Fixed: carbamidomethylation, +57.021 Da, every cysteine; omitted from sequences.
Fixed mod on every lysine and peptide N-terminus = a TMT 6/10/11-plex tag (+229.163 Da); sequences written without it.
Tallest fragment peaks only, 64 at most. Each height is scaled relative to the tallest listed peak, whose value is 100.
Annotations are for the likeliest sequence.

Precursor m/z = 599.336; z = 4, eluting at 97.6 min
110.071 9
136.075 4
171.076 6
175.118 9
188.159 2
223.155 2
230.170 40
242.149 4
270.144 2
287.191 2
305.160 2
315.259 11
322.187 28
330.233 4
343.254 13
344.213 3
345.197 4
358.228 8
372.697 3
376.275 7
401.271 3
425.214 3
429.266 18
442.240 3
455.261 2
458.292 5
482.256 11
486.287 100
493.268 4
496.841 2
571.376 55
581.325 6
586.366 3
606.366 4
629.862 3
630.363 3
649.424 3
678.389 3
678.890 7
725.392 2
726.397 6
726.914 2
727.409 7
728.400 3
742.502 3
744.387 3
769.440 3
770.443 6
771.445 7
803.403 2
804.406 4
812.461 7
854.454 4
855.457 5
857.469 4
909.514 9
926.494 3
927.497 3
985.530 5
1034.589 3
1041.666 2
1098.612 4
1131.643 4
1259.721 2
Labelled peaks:
| m/z | ion |
|---|---|
| 175.118 | y1 |
| 586.366 | y5 |
| 812.461 | y7 |
| 909.514 | y8 |
| 455.261 | y8(2+) |
| 345.197 | b1 |
| 482.256 | b2 |
| 581.325 | b3 |
| 744.387 | b4 |
| 372.697 | b4(2+) |
| 857.469 | b5 |
| 985.530 | b6 |
| 493.268 | b6(2+) |
| 1098.612 | b7 |
| 110.071 | imm. H |
| 136.075 | imm. Y |
| 230.170 | cleaved tag |
Call: DHVYLQLHHLPPEQLAVR
Estimated probability: 0.99
Calculated monoisotopic mass: 2393.3171 Da | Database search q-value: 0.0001 | Order taken from the database: H8-L10, P12-E13, Q14-V17

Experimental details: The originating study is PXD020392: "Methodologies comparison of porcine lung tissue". This sample is of Sus scrofa domesticus origin. Sample details: material: lung tissue; tmt mix: control and hydrogen sulfide inhalation lung samples; fraction: fraction 4. Protein digestion was performed with trypsin. Recorded with HCD fragmentation (instrument: Orbitrap Fusion Lumos).